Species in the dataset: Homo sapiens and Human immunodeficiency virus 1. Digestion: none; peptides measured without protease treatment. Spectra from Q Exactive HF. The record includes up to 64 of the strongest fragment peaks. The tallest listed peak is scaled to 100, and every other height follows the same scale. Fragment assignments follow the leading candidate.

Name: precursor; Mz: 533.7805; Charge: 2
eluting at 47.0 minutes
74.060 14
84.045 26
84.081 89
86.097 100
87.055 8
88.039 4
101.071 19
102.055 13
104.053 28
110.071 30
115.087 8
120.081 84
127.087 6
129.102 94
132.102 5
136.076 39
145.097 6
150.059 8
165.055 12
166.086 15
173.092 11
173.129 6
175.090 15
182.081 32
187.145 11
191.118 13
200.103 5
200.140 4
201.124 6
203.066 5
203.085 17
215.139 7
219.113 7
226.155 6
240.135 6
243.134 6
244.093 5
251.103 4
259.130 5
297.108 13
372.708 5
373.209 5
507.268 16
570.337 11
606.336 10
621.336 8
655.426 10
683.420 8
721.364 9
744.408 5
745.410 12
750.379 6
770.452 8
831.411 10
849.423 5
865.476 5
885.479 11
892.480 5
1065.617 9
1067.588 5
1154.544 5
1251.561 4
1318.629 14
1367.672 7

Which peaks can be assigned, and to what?
182.081: y1, 297.108: y2, 215.139: b2, 570.337: b5, 683.420: b6, 770.452: b7, 885.479: b8, 74.060: a1, 187.145: a2, 655.426: a6, 84.045: Q-NH3 immonium, 86.097: L/I immonium, 88.039: D immonium, 101.071: Q immonium, 136.076: Y immonium

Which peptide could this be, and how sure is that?
TIRAQLSDY
Assignment confidence: 95%

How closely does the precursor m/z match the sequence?
m/z calculated: 533.7800. Resulting error: +0.9 ppm.

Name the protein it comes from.
Double-strand-break repair protein rad21 homolog (RAD21, O60216, Homo sapiens), residues 336 to 344.

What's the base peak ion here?
The m/z 86.097 peak is L/I immonium, meaning the immonium ion of leucine or isoleucine.